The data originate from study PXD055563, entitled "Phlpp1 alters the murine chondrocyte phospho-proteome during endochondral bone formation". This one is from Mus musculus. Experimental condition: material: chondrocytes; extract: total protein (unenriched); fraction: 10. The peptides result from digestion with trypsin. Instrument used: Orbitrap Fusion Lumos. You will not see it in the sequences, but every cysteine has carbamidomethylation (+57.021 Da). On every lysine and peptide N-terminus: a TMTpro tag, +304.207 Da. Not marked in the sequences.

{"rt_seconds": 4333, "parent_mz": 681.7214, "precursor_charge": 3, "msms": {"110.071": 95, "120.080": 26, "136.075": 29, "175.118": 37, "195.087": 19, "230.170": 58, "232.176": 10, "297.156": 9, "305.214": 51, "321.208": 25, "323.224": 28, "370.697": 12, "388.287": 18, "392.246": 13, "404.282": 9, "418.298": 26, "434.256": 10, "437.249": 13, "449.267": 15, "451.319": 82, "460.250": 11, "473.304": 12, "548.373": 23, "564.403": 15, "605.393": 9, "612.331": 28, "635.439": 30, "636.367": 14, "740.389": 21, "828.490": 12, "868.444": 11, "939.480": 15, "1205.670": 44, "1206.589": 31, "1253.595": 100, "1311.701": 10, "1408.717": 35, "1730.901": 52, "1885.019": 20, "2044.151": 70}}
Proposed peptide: PAYFQRPEN[Deamidated]ALK [favoured, 65%]
Fragment annotation: 451.319 -> y1+, 564.403 -> y2+, 635.439 -> y3+, 473.304 -> b2+, 636.367 -> b3+, 1408.717 -> b9+, 120.080 -> immonium F, 136.075 -> immonium Y, 305.214 -> intact tag